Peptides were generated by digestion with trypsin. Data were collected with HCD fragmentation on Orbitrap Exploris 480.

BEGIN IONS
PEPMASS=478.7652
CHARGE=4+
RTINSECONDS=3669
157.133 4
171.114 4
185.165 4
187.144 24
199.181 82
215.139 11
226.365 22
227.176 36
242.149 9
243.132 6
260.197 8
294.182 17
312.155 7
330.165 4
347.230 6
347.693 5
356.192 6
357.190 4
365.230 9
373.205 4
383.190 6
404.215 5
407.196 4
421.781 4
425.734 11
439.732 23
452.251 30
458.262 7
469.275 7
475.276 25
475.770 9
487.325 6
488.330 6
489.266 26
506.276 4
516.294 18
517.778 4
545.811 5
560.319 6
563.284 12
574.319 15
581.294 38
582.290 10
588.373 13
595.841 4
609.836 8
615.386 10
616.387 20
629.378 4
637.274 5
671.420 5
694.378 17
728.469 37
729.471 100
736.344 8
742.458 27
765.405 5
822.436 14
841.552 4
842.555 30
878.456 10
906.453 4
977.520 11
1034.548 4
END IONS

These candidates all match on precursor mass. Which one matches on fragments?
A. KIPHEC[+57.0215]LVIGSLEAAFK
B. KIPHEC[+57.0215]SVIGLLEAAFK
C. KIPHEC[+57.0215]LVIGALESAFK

C = KIPHEC[+57.0215]LVIGALESAFK. Match counts for b and y ions: 10 for A, 2 for B and 14 for C.

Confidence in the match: firm
What each peak is:
ion	m/z
IGA internal	242.15
y2	294.18
LES-H2O internal	312.16
LES internal	330.17
y6++	347.69
b6++	383.19
b7++	439.73
y4	452.25
b8++	489.27
b9++	545.81
y5-H2O	563.28
b10++	574.32
y5	581.29
b11++	609.84
PHEC[+57.0215]L internal	637.27
y6	694.38
PHEC[+57.0215]LV internal	736.34
y8	822.44
b7	878.46
b8	977.52